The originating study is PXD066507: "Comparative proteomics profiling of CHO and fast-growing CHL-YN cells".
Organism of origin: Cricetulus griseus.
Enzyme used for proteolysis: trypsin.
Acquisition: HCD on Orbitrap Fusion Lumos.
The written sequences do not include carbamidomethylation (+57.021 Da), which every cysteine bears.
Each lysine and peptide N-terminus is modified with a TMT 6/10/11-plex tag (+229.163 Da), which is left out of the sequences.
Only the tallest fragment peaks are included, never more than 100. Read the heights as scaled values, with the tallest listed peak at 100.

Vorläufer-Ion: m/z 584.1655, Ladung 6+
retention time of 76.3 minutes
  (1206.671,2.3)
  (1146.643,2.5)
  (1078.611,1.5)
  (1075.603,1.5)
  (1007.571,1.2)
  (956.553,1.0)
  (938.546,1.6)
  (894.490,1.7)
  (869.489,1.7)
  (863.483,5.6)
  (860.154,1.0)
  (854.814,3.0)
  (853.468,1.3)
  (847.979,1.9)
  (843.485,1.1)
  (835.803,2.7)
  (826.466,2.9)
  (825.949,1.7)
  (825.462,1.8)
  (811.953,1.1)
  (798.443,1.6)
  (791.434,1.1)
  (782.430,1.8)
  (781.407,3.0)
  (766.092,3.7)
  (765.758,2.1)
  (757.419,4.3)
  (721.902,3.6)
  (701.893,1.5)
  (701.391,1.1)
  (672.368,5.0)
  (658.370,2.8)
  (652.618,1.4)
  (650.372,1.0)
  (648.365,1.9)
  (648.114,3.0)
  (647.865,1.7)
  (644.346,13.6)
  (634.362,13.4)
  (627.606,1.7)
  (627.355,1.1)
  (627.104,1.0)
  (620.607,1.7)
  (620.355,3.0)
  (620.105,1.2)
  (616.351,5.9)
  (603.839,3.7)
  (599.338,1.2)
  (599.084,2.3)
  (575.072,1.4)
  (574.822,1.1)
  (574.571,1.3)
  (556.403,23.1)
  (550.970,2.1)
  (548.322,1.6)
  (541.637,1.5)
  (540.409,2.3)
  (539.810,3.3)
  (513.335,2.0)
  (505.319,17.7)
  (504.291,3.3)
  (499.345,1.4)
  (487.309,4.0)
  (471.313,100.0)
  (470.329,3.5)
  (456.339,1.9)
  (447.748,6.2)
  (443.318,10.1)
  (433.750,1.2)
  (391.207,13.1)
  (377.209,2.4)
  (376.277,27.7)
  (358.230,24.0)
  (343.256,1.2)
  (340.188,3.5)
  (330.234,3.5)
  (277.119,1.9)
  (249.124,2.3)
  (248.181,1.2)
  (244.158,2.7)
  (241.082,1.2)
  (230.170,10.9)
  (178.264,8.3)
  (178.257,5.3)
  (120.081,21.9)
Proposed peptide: EGIDHLLAQHVAHLFIRDPLTLFEEK - 0.99
PTMs: only the fixed ones; Precursor error: +2.9 ppm; Share of listed intensity explained: 41%; Bonds covered: 16 of 25; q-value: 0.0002; Stretches of unproven order: E1-D4, L14-D18, P19-L20, L22-F23
Peak annotations:
376.28,y1
505.32,y2
634.36,y3
644.35,b4
781.41,b5
391.21,b5++
894.49,b6
447.75,b6++
1007.57,b7
504.29,b7++
1078.61,b8
539.81,b8++
1206.67,b9
603.84,b9++
672.37,b10++
721.90,b11++
757.42,b12++
825.95,b13++
550.97,b13+++
765.76,b18+++
835.80,b20+++
869.49,b21+++
487.31,y2-H2O
244.16,y2-H2O++
616.35,y3-H2O
701.39,internal-PLTLFE
120.08,imm(F)
230.17,tag ion
766.09,b18+++ isotope